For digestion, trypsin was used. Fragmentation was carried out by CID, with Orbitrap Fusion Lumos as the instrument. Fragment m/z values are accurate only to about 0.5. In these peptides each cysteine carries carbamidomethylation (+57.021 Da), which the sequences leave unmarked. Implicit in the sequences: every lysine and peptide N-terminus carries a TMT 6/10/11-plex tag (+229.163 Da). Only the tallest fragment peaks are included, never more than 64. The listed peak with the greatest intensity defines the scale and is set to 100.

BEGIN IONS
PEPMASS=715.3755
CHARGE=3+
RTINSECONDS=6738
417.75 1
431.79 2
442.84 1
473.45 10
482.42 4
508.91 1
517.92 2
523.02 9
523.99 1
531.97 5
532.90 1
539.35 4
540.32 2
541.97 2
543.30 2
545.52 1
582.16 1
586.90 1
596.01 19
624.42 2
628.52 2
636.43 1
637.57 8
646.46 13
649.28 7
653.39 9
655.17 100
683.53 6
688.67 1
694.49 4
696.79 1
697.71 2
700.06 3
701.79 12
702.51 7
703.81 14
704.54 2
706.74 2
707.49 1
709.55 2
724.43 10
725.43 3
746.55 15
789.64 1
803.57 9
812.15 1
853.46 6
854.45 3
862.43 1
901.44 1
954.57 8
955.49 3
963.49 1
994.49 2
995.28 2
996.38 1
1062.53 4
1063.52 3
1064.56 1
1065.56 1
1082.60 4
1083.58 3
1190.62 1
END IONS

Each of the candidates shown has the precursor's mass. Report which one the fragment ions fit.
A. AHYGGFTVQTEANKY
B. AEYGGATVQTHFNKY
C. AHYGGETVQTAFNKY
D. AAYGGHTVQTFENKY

Selected: A, AHYGGFTVQTEANKY. Matching the b and y ions to the spectrum gives 18 for A, 6 for B, 9 for C and 5 for D.

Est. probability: 99%
Annotated peaks: 473.45 (b(7)-H2O(2+)) | 482.42 (b(7)(2+)) | 523.02 (b(8)-H2O(2+)) | 531.97 (b(8)(2+)) | 539.35 (y(2)) | 540.32 (y(2) M+1) | 541.97 (y(7)(2+)) | 596.01 (b(9)(2+)) | 637.57 (b(10)-H2O(2+)) | 646.46 (b(10)(2+)) | 653.39 (y(3)) | 655.17 (b(14)(3+)) | 701.79 (b(11)-H2O(2+)) | 709.55 (precursor-H2O(3+)) | 724.43 (y(4)) | 725.43 (y(4) M+1) | 746.55 (b(12)(2+)) | 803.57 (b(13)(2+)) | 853.46 (y(5)) | 854.45 (y(5) M+1) | 954.57 (y(6)) | 955.49 (y(6) M+1) | 1062.53 (b(8)) | 1063.52 (b(8) M+1) | 1082.60 (y(7)) | 1083.58 (y(7) M+1)